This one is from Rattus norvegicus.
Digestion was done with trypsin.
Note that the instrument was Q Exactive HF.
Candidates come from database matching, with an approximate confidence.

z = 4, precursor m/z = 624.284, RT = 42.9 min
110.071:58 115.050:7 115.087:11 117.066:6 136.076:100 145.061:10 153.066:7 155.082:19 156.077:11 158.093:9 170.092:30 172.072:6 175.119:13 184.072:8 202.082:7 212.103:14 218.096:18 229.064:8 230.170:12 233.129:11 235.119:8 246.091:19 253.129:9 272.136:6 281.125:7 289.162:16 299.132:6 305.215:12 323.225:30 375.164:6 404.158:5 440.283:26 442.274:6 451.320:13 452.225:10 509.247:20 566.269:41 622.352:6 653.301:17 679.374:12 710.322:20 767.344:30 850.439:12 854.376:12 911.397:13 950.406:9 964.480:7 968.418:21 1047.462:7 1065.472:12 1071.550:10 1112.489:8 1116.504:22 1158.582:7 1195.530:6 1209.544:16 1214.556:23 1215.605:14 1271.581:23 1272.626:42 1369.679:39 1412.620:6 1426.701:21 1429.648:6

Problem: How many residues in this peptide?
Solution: Number of residues: 25.

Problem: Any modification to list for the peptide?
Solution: Yes, the peptide is modified: a TMTpro tag on the N-terminus.

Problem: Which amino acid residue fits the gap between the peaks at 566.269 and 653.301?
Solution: Spacing 87.032 -> serine (S), residue mass 87.032.

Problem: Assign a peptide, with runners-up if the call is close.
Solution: (tmtpro)-NMGGPYGGGNYGPGGSGGSGGYGGR (confidence 0.99)

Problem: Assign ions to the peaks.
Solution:
175.119	y1 +R
289.162	y3 +GG
452.225	y4 +Y
509.247	y5 +G
566.269	y6 +G
653.301	y7 +S
710.322	y8 +G
767.344	y9 +G
854.376	y10 +S
911.397	y11 +G
968.418	y12 +G
1065.472	y13 +P
1429.648	b12
158.093	y1-NH3
272.136	y3-NH3
950.406	y12-H2O
1047.462	y13-H2O
1412.620	b12-NH3
172.072	int(GGG)
184.072	int(GGS-H2O)
202.082	int(GGS)
212.103	int(GGP)
246.091	int(MGG)
375.164	int(GGPY)
136.076	immonium Y
305.215	cleaved tag

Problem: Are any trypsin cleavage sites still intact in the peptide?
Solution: Count: 0.